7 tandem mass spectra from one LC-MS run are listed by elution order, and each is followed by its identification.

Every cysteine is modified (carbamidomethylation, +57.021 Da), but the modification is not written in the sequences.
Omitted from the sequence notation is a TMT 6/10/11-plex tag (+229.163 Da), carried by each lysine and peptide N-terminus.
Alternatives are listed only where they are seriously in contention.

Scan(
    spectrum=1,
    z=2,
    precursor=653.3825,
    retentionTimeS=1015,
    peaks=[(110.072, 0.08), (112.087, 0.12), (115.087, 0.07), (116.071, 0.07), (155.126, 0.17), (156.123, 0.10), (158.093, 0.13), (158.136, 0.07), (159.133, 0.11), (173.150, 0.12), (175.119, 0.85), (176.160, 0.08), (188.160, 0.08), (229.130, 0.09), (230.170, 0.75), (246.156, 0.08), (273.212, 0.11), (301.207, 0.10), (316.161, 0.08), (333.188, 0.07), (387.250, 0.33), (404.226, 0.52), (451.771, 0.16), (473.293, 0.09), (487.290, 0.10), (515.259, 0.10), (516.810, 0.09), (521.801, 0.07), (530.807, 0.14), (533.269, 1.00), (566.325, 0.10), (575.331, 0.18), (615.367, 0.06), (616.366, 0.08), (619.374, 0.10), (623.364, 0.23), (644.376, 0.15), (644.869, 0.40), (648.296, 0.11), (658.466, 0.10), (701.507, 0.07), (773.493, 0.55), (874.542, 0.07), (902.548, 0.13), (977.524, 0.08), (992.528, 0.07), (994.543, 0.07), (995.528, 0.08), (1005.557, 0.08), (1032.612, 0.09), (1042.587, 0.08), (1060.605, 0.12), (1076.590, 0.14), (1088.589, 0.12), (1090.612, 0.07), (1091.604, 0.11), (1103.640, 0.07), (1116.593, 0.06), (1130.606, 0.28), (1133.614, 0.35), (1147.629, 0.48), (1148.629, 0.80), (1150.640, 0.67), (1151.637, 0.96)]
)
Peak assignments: 112.087: imm. R-NH3 | 158.093: y1-NH3+ | 175.119: y1+ | 229.130: y2-NH3+ | 230.170: whole tag | 246.156: y2+ | 273.212: a1+ | 301.207: b1+ | 316.161: y3-NH3+ | 333.188: y3+ | 404.226: y4+ | 451.771: b4++ | 473.293: int. KD | 487.290: b5++ | 515.259: y5-H2O+ | 521.801: b6-H2O++ | 530.807: b6++ | 533.269: y5+ | 566.325: b7++ | 644.376: precursor-H2O++ | 644.869: precursor-NH3++ | 648.296: y6+ | 658.466: b2+ | 773.493: b3+ | 1005.557: y7+ | 1032.612: a6+ | 1042.587: b6-H2O+ | 1060.605: b6+
Proposed sequence: AKDEASAR, probability 99%
Measured neutral mass: 1304.750 Da

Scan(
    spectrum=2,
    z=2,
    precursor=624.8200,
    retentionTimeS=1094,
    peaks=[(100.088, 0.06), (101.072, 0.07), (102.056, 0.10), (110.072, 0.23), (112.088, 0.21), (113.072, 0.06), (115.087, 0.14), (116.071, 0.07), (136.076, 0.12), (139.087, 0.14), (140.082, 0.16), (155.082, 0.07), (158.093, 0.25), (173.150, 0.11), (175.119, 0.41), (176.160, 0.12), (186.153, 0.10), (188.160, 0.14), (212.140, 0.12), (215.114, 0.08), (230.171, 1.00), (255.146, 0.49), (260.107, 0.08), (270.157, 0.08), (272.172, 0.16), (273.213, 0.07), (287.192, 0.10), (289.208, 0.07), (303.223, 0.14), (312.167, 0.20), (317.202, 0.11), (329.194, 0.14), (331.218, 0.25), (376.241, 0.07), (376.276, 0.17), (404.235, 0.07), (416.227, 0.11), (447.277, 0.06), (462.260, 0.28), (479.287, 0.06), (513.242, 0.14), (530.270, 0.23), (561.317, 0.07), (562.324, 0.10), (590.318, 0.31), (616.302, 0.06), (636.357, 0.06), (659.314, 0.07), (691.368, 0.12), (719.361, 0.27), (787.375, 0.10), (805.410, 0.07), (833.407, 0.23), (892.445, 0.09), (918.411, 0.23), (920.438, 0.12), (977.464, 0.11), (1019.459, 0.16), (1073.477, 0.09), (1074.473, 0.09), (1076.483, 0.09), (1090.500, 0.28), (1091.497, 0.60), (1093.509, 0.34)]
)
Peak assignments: 101.072: imm. Q | 102.056: imm. E | 112.088: imm. R-NH3 | 155.082: int. GP | 158.093: y1-NH3+ | 175.119: y1+ | 230.171: whole tag | 255.146: y2-NH3+ | 260.107: int. MQ | 272.172: y2+ | 303.223: a1+ | 312.167: y3-NH3+ | 329.194: y3+ | 331.218: b1+ | 416.227: y4+ | 462.260: b2+ | 513.242: y5-NH3+ | 530.270: y5+ | 562.324: a3+ | 590.318: b3+ | 616.302: precursor-NH3++ | 659.314: y6+ | 691.368: a4+ | 719.361: b4+ | 787.375: y7+ | 805.410: a5+ | 833.407: b5+ | 892.445: a6+ | 918.411: y8+ | 920.438: b6+ | 977.464: b7+
Proposed sequence: TMQENSGPR, probability 90%
Measured neutral mass: 1247.625 Da

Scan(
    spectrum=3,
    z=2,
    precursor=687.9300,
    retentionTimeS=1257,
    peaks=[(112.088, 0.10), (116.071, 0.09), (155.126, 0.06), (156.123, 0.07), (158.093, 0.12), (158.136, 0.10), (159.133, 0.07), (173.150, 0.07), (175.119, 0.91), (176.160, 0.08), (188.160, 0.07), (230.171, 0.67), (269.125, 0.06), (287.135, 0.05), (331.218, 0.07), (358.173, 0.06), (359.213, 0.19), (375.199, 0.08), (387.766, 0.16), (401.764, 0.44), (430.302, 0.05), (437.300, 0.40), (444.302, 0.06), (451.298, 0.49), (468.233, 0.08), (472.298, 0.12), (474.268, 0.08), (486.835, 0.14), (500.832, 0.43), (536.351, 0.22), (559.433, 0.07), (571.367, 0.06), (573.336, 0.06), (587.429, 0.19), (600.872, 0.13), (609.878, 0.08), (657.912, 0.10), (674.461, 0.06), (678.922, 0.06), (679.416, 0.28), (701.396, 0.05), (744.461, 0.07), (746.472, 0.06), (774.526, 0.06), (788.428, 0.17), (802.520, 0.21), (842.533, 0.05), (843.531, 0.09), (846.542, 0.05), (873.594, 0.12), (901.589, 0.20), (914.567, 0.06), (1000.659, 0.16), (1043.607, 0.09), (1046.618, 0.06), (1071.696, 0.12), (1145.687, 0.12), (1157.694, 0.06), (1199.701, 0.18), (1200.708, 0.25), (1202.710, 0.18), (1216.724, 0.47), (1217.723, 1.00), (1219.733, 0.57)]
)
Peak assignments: 112.088: imm. R-NH3 | 158.093: y1-NH3+ | 175.119: y1+ | 230.171: whole tag | 287.135: y2-NH3+ | 358.173: y3-NH3+ | 375.199: y3+ | 451.298: b4++ | 474.268: y4+ | 500.832: b5++ | 536.351: b6++ | 559.433: a1+ | 573.336: y5+ | 587.429: b1+ | 600.872: b7++ | 674.461: b2+ | 678.922: precursor-H2O++ | 679.416: precursor-NH3++ | 701.396: y6+ | 774.526: a3+ | 788.428: y7+ | 802.520: b3+ | 873.594: a4+ | 901.589: b4+ | 1000.659: b5+ | 1071.696: b6+
Proposed sequence: KSQVVAER, probability 99%
Measured neutral mass: 1373.845 Da

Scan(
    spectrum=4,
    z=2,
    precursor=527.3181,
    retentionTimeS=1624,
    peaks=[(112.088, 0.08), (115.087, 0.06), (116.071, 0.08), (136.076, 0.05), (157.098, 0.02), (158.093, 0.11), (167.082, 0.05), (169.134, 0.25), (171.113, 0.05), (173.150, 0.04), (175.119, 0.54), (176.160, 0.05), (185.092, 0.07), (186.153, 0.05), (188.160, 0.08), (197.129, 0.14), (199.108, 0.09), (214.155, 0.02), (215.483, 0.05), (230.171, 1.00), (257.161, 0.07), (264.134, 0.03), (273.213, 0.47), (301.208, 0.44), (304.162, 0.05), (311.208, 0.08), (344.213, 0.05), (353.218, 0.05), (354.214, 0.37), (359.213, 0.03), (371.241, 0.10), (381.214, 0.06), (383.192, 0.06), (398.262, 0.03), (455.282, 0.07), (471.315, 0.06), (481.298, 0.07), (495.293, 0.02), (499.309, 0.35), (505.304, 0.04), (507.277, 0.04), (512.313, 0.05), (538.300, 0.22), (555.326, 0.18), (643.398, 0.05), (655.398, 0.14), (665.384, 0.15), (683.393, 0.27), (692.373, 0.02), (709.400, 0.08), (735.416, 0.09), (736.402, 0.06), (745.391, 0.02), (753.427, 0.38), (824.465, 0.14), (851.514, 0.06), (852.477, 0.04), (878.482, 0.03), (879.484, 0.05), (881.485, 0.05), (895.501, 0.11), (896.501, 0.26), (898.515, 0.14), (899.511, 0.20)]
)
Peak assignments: 112.088: imm. R-NH3 | 157.098: int. PS-CO | 158.093: y1-NH3+ | 167.082: int. PS-H2O | 169.134: int. PV-CO | 171.113: int. PT-CO | 175.119: y1+ | 185.092: int. PS | 197.129: int. PV | 199.108: int. PT | 230.171: whole tag | 257.161: y2-NH3+ | 273.213: a1+ | 301.208: b1+ | 354.214: y3-NH3+ | 371.241: y3+ | 381.214: int. PSPV | 383.192: int. PTPS | 398.262: b2+ | 471.315: a3+ | 481.298: b3-H2O+ | 499.309: b3+ | 538.300: y5-NH3+ | 555.326: y5+ | 655.398: a5+ | 665.384: b5-H2O+ | 683.393: b5+ | 735.416: y7-H2O+ | 736.402: y7-NH3+ | 753.427: y7+
Proposed sequence: APTPSPVR, probability 90%
Measured neutral mass: 1052.622 Da

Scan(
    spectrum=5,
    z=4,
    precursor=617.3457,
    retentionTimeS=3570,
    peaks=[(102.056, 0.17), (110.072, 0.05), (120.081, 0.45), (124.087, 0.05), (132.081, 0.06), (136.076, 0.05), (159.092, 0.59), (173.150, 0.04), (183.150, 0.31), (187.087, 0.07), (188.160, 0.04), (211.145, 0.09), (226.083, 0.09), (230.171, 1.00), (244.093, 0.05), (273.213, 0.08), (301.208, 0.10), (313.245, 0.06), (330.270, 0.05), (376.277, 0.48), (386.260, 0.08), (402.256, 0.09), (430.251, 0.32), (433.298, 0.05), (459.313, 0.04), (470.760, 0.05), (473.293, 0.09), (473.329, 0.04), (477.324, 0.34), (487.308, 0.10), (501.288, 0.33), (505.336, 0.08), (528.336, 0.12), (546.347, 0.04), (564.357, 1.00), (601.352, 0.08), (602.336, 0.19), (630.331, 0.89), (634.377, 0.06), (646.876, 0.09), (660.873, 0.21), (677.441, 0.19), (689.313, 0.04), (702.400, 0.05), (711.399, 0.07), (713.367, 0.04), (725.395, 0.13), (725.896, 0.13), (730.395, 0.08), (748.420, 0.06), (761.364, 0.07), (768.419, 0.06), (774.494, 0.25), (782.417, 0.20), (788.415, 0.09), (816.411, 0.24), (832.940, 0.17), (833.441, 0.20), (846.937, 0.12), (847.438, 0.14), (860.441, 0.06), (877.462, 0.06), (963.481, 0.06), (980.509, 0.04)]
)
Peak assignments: 102.056: imm. E | 120.081: imm. F | 159.092: imm. W | 183.150: int. PL-CO | 211.145: int. PL | 226.083: int. EN-H2O | 230.171: whole tag | 244.093: int. EN | 273.213: a1+ | 301.208: b1+ | 376.277: y1+ | 402.256: a2+ | 430.251: b2+ | 459.313: y2-H2O+ | 473.293: a3+ | 477.324: y2+ | 487.308: int. KE | 501.288: b3+ | 505.336: int. FK | 546.347: y3-H2O+ | 564.357: y3+ | 601.352: int. KEN | 602.336: a4+ | 630.331: b4+ | 634.377: int. FKE | 660.873: b7++ | 677.441: y4+ | 725.395: b8++ | 725.896: b8++ iso1 | 730.395: int. KENE | 748.420: int. FKEN | 774.494: y5+ | 782.417: b9++ | 788.415: a5+ | 816.411: b5+ | 846.937: b10++ | 847.438: b10++ iso1 | 963.481: b6+
Proposed sequence: AEAEWFKENEPLSTK, probability 99%
Measured neutral mass: 2465.354 Da

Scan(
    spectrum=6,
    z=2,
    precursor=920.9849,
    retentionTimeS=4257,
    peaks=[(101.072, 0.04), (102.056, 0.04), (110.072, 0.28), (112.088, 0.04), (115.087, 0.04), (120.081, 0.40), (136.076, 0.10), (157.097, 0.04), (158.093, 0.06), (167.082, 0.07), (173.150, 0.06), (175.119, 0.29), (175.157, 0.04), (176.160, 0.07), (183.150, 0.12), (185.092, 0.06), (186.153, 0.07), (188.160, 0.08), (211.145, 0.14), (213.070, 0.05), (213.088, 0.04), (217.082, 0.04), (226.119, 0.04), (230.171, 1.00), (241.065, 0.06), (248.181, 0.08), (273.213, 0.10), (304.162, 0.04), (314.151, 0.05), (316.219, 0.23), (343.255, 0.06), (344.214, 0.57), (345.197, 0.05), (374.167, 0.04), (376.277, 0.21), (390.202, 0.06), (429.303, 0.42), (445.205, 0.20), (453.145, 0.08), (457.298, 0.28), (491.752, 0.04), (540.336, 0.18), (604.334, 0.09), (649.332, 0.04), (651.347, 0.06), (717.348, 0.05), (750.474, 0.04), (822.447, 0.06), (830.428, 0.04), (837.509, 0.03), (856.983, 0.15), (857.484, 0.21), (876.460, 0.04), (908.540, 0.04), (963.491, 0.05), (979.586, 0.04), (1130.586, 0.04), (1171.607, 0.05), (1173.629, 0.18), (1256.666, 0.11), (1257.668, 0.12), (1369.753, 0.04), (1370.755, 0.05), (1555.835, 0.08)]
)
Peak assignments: 102.056: imm. E | 112.088: imm. R-NH3 | 120.081: imm. F | 158.093: y1-NH3+ | 175.119: y1+ | 230.171: whole tag | 304.162: y2+ | 316.219: a1+ | 344.214: b1+ | 374.167: y3-NH3+ | 429.303: a2+ | 457.298: b2+ | 540.336: b3-CH4SO+ | 604.334: b3+ | 651.347: y5+ | 750.474: b5-CH4SO+ | 837.509: b6-CH4SO+ | 876.460: y8-CH4SO+ | 908.540: b7-CH4SO+ | 963.491: y9-CH4SO+ | 979.586: b8-CH4SO+ | 1173.629: y11-CH4SO+
Proposed sequence: NIM(ox)PLSAAM(ox)FLSER, probability 90%
Measured neutral mass: 1839.955 Da

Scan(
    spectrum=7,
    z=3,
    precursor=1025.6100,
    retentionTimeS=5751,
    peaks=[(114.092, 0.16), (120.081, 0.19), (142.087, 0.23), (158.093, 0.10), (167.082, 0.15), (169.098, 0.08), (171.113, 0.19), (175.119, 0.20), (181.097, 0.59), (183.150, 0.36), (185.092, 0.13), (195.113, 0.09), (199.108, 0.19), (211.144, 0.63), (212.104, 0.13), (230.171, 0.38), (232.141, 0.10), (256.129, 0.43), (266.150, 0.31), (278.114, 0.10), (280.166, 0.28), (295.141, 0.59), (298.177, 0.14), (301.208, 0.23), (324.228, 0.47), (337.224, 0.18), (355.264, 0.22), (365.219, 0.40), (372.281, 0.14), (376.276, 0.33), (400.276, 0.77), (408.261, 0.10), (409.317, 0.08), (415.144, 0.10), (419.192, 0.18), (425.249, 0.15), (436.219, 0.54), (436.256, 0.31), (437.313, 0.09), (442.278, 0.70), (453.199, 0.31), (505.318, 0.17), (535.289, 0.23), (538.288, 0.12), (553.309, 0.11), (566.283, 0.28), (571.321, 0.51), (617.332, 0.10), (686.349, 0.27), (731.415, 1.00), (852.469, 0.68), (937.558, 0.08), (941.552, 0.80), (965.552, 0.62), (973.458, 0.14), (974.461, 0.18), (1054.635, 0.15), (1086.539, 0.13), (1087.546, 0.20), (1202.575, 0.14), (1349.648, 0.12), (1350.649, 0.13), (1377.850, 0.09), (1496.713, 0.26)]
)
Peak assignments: 230.171: whole tag | 256.129: int. APS | 266.150: int. PPA | 280.166: int. PSI-H2O | 298.177: int. PSI | 301.208: b1+ | 324.228: int. IPL | 365.219: int. PPAV | 372.281: a2+ | 376.276: y1+ | 400.276: b2+ | 436.256: int. PPAVA | 437.313: int. IPLL | 453.199: int. PPEE | 505.318: y2+ | 566.283: int. PPEEI | 617.332: y3-NH3+ | 731.415: y4+ | 852.469: b6+ | 937.558: a7+ | 941.552: y6+ | 965.552: b7+ | 1054.635: y7+ | 1377.850: y10+
Proposed sequence: AVPPEEIPPAVAPSIPLLLPLPEEK, probability 90%
Measured neutral mass: 3073.808 Da

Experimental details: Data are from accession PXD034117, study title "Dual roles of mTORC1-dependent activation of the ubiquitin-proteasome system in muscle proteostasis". The sample was taken from Mus musculus. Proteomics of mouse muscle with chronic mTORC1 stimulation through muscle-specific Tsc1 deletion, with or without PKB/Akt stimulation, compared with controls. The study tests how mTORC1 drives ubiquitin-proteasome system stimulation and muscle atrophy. Gastrocnemius or tibialis anterior lysed in SDC, trypsin digested, TMT 10-plex labeled, high-pH fractionated into 12 fractions; nanoLC (EASY-nLC 1000, C18, 90 min gradient) on Q Exactive HF, HCD. The sample: material: skeletal muscle. Protein cleavage by trypsin. The mass spectrometer used for acquisition was Q Exactive HF.